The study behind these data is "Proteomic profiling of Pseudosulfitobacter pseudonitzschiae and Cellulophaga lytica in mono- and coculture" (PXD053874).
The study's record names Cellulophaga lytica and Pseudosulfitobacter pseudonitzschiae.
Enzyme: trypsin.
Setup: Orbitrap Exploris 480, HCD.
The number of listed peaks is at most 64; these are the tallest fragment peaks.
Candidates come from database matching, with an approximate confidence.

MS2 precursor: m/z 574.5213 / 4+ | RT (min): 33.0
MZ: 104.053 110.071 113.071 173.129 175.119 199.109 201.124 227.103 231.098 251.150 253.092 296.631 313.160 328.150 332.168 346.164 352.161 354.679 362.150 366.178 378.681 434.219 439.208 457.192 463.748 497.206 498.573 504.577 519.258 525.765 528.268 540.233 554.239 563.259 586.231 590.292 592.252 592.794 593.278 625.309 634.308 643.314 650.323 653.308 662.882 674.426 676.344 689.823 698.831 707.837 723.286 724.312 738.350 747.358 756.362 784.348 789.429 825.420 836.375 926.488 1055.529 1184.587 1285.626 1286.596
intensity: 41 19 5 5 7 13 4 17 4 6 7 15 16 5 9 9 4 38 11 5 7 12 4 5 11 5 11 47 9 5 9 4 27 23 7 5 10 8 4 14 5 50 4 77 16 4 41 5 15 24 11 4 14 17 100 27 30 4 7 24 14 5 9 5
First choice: GMIHDVMPETEEHLLEQMR (prob. 0.99)
Theoretical neutral mass: 2294.0494 Da; Error: +2.9 ppm; Backbone bonds with an ion: 14 of 18; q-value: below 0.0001; From protein: Tyrosine--tRNA ligase (tyrS, F0RE61)
Marked peaks: 104.053 imm. M, 110.071 imm. H, 175.119 y1, 199.109 PE-CO internal, 227.103 PE internal, 231.098 ET internal, 251.150 IH internal, 253.092 HD internal, 328.150 PET internal, 352.161 HDV internal, 366.178 IHD internal, 434.219 y3, 439.208 b4, 457.192 PETE internal, 463.748 y7++, 504.577 y12+++, 519.258 y8-H2O++, 528.268 y8++, 554.239 b5, 563.259 y4, 592.794 y9++, 625.309 a6, 634.308 y10-H2O++, 643.314 y10++, 653.308 b6, 676.344 y5, 698.831 y11-H2O++, 707.837 y11++, 747.358 y12-H2O++, 756.362 y12++, 784.348 b7, 789.429 y6, 926.488 y7, 1055.529 y8, 1285.626 y10